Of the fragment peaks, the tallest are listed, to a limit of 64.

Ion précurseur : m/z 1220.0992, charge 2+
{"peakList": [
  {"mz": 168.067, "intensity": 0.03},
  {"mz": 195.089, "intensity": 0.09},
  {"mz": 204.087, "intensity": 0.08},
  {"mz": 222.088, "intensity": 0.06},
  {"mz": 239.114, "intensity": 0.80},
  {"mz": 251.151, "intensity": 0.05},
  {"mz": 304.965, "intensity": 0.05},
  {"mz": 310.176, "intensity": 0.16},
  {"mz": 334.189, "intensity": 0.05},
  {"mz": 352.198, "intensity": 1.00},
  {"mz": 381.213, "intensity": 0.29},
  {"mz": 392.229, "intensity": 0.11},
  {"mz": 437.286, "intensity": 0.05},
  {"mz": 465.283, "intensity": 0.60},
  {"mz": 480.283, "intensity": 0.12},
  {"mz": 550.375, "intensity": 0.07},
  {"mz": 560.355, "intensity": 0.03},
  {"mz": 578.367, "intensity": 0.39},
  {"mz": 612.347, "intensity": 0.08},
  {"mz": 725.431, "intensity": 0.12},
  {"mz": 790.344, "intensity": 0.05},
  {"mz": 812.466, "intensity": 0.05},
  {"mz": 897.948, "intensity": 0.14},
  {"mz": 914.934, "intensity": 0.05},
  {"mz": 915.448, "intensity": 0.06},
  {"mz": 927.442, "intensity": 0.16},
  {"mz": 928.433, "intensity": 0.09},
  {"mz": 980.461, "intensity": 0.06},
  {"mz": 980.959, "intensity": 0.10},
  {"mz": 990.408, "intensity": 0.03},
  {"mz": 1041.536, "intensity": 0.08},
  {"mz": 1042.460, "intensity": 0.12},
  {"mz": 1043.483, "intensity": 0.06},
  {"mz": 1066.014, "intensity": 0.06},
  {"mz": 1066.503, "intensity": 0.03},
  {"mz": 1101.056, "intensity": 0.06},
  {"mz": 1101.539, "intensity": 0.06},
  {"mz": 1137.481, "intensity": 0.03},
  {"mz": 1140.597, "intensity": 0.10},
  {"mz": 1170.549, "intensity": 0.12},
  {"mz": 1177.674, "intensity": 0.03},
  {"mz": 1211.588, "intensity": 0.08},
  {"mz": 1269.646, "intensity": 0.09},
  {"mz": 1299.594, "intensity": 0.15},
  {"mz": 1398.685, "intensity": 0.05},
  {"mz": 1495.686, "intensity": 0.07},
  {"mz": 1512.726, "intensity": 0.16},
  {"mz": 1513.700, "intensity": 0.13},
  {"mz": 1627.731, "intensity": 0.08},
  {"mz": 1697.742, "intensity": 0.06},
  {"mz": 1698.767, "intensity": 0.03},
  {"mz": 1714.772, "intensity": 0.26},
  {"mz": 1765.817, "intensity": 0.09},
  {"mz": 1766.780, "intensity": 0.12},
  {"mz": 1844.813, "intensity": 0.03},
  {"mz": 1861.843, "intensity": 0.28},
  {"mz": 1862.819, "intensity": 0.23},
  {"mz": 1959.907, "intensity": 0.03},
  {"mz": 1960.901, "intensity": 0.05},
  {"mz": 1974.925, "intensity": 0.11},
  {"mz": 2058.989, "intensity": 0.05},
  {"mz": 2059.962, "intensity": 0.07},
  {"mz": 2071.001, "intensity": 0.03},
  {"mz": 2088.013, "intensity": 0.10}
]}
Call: THILLFSDNVEKDSDNMVAYK
Match confidence: very high, 99%
Modifications: none; Formula: C107H167N27O36S; Monoisotopic mass: 2438.1788 Da; Error: +2.1 ppm; Share of listed intensity explained: 78%; Cleavages seen: 16 of 20; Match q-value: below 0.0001; Protein: Protein disulfide-isomerase (DPMN_032325, A0A9D4M3R1); Species: Dreissena polymorpha; Order taken from the database: T1-H2, S14-N16, Y20-K21
Fragment ions: {"239.114": "b2", "251.151": "internal HI", "310.176": "y2", "334.189": "b3-H2O", "352.198": "b3", "381.213": "y3", "437.286": "a4", "465.283": "b4", "480.283": "y4", "550.375": "a5", "560.355": "b5-H2O", "578.367": "b5", "725.431": "b6", "812.466": "b7", "914.934": "b16^2", "927.442": "y8", "980.461": "b17^2", "980.959": "b17^2 iso1", "1041.536": "b9", "1042.460": "y9", "1101.056": "y19^2", "1140.597": "b10", "1170.549": "y10", "1211.588": "p-NH3^2", "1269.646": "b11", "1299.594": "y11", "1398.685": "y12", "1495.686": "y13-NH3", "1512.726": "y13", "1627.731": "y14", "1697.742": "y15-NH3", "1714.772": "y15", "1844.813": "y16-NH3", "1861.843": "y16", "1959.907": "b17", "1960.901": "b17 iso1", "1974.925": "y17", "2058.989": "b18", "2071.001": "y18-NH3", "2088.013": "y18"}

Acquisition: The sample material stems from Dreissena polymorpha. Cleaved with trypsin. The instrument in this experiment was Q Exactive.